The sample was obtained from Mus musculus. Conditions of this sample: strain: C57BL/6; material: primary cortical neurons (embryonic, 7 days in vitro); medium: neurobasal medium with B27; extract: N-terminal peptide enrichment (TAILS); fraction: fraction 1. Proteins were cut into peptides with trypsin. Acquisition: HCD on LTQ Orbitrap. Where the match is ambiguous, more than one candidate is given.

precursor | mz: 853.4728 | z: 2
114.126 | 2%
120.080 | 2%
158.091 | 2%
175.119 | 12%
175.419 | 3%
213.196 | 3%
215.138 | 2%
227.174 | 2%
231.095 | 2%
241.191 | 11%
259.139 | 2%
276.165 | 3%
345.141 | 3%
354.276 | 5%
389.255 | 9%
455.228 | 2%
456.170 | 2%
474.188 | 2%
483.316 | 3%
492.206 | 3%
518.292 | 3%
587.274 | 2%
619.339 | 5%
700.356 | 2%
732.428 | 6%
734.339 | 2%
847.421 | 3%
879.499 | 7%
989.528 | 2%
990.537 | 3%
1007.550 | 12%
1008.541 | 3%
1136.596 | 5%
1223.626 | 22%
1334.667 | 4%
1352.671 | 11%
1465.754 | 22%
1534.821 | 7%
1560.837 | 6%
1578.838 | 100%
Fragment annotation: y1 175.119; y2 276.165; y3 389.255; y4 518.292; y5 619.339; y6 732.428; y7 879.499; y8 1007.550; y9 1136.596; y10 1223.626; y11 1352.671; y12 1465.754; y13 1578.838; b2 241.191; b3 354.276; b4 483.316; y1-NH3 158.091; y2-NH3 259.139; y8-NH3 990.537; y11-H2O 1334.667; y13-H2O 1560.837; a2 213.196; internal LT 215.138; internal LL 227.174; internal SEQ 345.141; internal SEQF 492.206; Imm-F 120.080
Suggested sequence: (me2)-VLLESEQFLTELTR (fairly confident, 90%)
Precursor error: +0.7 ppm; Explained intensity: 89%; Backbone bonds with an ion: 13 of 13; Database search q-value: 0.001; Neutral mass: 1704.931 Da; Order not shown by the fragments: none